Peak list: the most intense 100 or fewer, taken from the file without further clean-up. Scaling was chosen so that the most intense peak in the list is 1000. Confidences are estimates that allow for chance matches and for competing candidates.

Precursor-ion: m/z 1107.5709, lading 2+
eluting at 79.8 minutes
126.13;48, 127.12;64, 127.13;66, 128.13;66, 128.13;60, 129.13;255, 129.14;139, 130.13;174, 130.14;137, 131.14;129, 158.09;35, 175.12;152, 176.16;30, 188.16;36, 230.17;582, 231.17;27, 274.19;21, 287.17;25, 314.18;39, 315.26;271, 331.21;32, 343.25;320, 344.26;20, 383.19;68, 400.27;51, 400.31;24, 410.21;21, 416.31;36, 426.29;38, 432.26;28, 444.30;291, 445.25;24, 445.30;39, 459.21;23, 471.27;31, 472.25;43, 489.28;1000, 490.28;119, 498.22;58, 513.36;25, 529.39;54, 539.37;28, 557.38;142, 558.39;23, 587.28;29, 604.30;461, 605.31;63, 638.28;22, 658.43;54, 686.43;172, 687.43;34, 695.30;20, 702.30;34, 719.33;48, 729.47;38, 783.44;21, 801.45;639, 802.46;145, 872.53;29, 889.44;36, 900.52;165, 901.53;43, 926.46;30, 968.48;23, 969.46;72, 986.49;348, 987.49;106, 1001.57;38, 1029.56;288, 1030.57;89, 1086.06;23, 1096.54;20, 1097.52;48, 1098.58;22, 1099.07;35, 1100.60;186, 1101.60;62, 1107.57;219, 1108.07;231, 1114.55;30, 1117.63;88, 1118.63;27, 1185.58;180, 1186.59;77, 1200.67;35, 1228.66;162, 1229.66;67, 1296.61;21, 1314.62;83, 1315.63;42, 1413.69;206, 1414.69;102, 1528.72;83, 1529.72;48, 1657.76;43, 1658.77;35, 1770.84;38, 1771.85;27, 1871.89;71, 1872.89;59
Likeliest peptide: [+229.1629]-ITLEDVEAQPGIDDGTGVR - 99%
Modified residues: a TMT 6/10/11-plex tag on the N-terminus
Molecular formula: C91[13C]4H157N24[15N]O35
Theoretical neutral mass: 2213.1378 Da
Explained intensity: 95%
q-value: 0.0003
Protein: CG9080 protein (CG9080, A4V9Y7)
Residues: 28-46
Stretches of unproven order: G11-I12
Fragment assignments: 489.28 -> y5; 801.45 -> b5; 230.17 -> whole tag; 604.30 -> y6; 986.49 -> y10; 343.25 -> b1; 444.30 -> b2; 1029.56 -> b7; 315.26 -> a1; 129.13 -> tag reporter; 1108.07 -> precursor^2 M+1; 1107.57 -> precursor^2; 1413.69 -> y14; 1100.60 -> b8; 1185.58 -> y12; 130.13 -> tag reporter; 686.43 -> b4; 900.52 -> b6; 1228.66 -> b9; 175.12 -> y1; 802.46 -> b5 M+1; 557.38 -> b3; 129.14 -> tag reporter; 130.14 -> tag reporter; 131.14 -> tag reporter; 490.28 -> y5 M+1; 987.49 -> y10 M+1; 1414.69 -> y14 M+1; 1030.57 -> b7 M+1; 1528.72 -> y15; 1314.62 -> y13; 1186.59 -> y12 M+1; 969.46 -> y10-NH3; 1871.89 -> y18; 383.19 -> int(PGID); 1229.66 -> b9 M+1; 127.13 -> tag reporter; 128.13 -> tag reporter; 127.12 -> tag reporter; 605.31 -> y6 M+1; 1101.60 -> b8 M+1; 128.13 -> tag reporter; 1872.89 -> y18 M+1; 498.22 -> int(PGIDD); 658.43 -> a4; 529.39 -> a3; 126.13 -> tag reporter; 719.33 -> y7; 1097.52 -> y11-NH3; 1529.72 -> y15 M+1; 901.53 -> b6 M+1; 472.25 -> y5-NH3; 1657.76 -> y16; 1315.63 -> y13 M+1; 445.30 -> b2 M+1; 314.18 -> y3-NH3; 1001.57 -> a7; 426.29 -> b2-H2O; 1770.84 -> y17; 889.44 -> y9; 416.31 -> a2; 158.09 -> y1-NH3; 1099.07 -> precursor-NH3^2; 1658.77 -> y16 M+1; 1200.67 -> a9; 702.30 -> y7-NH3; 687.43 -> b4 M+1; 331.21 -> y3; 471.27 -> y5-H2O; 1114.55 -> y11; 587.28 -> y6-NH3; 872.53 -> a6; 432.26 -> y4; 539.37 -> b3-H2O; 1771.85 -> y17 M+1; 231.17 -> whole tag M+1; 459.21 -> int(TLED); 968.48 -> y10-H2O; 558.39 -> b3 M+1; 274.19 -> y2; 783.44 -> b5-H2O; 1296.61 -> y13-H2O; 344.26 -> b1 M+1; 1096.54 -> y11-H2O

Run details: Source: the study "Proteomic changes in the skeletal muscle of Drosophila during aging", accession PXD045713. This sample is of Drosophila melanogaster origin. The sample: run type: fraction series; strain: w1118; material: thorax (skeletal muscle), male; mixed conditions: age 1 week and 8 weeks; fraction: 4. The digest was prepared with trypsin. Fragmentation: HCD; instrument: Orbitrap Fusion.